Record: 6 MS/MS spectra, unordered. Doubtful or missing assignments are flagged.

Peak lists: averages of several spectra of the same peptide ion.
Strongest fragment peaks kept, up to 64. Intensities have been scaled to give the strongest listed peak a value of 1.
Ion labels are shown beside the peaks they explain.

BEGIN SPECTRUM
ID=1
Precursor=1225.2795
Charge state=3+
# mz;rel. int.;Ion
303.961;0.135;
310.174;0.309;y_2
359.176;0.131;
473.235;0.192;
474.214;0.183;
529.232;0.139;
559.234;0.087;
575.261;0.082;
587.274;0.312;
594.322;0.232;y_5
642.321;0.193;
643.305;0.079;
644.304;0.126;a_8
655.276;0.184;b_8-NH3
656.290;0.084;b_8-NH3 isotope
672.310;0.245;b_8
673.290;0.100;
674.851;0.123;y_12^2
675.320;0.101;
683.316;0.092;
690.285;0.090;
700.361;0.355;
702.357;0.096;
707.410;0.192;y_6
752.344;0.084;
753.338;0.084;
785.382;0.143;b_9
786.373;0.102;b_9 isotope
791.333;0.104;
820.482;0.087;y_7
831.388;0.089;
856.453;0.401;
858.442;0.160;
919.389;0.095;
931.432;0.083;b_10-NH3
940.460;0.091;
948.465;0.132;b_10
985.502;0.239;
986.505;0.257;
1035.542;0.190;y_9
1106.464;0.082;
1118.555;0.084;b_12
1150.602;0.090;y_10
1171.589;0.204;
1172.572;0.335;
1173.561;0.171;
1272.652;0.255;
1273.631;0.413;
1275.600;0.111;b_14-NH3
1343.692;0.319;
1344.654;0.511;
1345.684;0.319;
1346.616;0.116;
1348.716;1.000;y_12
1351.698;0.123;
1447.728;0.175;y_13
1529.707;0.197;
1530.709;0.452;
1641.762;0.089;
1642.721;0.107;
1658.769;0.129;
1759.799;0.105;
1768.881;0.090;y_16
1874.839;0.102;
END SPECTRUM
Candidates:
#1 AAAMGGNVIYGISSPSQGMLSSFVPTDSQIIGQVYK 90%
Calculated monoisotopic mass: 3672.8168 Da; Intensity explained: 32%; Bonds covered: 13 of 35

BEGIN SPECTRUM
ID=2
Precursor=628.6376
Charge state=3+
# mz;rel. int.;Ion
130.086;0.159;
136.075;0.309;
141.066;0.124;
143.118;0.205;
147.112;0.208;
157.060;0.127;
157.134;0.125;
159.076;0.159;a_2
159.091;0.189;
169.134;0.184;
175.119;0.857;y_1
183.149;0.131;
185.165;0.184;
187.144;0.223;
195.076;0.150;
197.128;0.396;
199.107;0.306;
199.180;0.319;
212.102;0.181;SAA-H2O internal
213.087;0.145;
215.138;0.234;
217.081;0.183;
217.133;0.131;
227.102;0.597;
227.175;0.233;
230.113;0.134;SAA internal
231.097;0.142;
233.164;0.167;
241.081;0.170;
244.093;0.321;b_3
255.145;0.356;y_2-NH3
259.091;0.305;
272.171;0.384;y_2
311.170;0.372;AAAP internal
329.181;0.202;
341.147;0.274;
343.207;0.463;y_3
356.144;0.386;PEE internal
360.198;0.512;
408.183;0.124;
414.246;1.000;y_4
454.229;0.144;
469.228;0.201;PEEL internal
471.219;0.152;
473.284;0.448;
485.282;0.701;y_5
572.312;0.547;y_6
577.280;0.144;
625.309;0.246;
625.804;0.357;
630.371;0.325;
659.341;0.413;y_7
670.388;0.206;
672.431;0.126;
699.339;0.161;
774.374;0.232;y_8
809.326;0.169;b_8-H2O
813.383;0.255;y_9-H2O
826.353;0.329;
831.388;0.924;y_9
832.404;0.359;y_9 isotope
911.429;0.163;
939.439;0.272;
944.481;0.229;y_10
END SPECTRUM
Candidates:
#1 ADGIN(+0.98)PEELLGN(+0.98)SSAAAPR 99%
Calculated monoisotopic mass: 1882.8909 Da; Intensity explained: 47%; Bonds covered: 11 of 18

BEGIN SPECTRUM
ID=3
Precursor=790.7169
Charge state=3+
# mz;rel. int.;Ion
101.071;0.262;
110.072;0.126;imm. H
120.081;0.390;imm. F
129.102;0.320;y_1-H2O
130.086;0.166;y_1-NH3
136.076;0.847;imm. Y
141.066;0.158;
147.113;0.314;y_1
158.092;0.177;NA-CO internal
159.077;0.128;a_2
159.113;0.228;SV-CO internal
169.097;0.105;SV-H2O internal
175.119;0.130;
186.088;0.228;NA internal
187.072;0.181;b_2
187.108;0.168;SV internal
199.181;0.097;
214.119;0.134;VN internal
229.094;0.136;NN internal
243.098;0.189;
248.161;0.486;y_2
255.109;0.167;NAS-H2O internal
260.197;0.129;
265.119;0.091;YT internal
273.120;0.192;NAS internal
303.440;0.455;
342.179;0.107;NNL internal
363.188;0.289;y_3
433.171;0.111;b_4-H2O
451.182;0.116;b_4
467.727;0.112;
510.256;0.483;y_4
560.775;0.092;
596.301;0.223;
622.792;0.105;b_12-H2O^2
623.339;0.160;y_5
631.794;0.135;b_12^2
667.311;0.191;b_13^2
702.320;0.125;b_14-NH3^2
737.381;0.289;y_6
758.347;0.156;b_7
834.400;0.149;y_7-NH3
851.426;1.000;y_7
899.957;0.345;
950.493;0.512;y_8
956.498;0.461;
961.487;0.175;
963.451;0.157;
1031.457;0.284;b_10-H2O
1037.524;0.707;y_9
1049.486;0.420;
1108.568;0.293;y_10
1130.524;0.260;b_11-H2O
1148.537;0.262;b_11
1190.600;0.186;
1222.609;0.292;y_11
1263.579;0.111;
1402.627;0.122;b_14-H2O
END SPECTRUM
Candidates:
#1 ADYTLGHGFSVNASVNNLFDTK 99%
Calculated monoisotopic mass: 2369.1288 Da; Intensity explained: 74%; Bonds covered: 14 of 21

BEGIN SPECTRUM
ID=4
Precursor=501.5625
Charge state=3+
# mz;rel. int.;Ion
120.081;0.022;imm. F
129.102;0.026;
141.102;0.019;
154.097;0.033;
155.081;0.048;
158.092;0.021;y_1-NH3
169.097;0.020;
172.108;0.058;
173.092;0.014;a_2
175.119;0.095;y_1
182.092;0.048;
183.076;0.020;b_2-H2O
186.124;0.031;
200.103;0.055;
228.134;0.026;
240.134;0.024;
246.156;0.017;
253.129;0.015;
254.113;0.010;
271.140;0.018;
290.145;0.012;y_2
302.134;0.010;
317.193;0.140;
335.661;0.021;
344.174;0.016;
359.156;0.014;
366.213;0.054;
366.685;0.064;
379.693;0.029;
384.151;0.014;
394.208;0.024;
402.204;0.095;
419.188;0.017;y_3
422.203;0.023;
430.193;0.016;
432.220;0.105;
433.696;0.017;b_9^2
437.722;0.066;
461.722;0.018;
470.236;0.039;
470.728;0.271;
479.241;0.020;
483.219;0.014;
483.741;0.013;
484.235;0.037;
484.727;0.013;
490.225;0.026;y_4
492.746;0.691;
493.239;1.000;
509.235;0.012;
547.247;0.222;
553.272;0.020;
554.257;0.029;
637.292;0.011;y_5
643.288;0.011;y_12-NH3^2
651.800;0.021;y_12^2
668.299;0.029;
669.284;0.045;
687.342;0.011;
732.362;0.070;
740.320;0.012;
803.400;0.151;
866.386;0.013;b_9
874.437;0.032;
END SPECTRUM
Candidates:
#1 AEHRGGSGNFAEDR 90%
Calculated monoisotopic mass: 1501.6658 Da; Intensity explained: 7%; Bonds covered: 6 of 13

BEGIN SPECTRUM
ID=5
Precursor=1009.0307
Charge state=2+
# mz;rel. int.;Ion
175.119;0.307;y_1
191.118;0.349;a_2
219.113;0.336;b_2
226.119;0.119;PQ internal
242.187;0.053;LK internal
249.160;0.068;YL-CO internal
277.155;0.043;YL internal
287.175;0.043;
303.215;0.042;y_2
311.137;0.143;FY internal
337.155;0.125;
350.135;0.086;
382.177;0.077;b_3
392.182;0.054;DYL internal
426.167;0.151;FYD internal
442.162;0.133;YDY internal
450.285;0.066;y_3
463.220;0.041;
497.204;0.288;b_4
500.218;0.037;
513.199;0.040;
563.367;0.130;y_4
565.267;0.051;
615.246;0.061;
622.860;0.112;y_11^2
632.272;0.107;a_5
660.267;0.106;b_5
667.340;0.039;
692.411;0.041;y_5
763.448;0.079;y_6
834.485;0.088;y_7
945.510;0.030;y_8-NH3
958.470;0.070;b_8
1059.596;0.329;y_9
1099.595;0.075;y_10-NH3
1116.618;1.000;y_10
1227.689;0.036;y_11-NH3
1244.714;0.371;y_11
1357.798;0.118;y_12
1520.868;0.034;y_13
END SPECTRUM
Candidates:
#1 AFYDYLKGPQAAEIFKR 99%
Calculated monoisotopic mass: 2016.0469 Da; Intensity explained: 90%; Bonds covered: 14 of 16

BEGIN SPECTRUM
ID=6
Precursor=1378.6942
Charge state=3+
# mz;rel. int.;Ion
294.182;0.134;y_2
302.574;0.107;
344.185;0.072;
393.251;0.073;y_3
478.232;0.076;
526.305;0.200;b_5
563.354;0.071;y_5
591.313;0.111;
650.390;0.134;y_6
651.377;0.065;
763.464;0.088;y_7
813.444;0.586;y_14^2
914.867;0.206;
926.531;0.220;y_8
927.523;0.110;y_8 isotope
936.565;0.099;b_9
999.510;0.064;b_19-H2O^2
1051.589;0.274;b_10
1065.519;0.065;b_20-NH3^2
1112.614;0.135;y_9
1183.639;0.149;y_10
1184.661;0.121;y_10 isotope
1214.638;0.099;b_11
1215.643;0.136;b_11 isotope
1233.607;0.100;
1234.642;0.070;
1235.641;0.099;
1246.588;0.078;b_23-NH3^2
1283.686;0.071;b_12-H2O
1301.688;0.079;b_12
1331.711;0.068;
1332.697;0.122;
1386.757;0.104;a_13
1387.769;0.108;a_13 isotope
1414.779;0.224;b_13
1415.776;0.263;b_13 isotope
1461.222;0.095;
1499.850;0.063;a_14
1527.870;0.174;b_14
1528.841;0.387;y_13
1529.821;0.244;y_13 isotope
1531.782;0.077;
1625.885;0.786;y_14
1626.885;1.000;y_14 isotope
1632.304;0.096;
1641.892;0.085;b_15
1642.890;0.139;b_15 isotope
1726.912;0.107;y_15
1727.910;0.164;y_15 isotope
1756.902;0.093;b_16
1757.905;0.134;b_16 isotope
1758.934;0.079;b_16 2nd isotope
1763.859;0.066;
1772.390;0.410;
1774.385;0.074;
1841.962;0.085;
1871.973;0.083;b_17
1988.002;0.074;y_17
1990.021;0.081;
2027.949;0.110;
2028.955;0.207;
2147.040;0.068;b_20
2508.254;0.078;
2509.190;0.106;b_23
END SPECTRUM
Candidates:
#1 ANIARPSILDYSILNDN(+0.98)GSMFNTPPTFAWYLSGLVFK 65%
#2 ANIARPSILDYSILN(+0.98)DNGSMFNTPPTFAWYLSGLVFK 30%
Same sequence; the site is what is uncertain.

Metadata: Organism(s): Escherichia coli. Note that fragmentation was by HCD.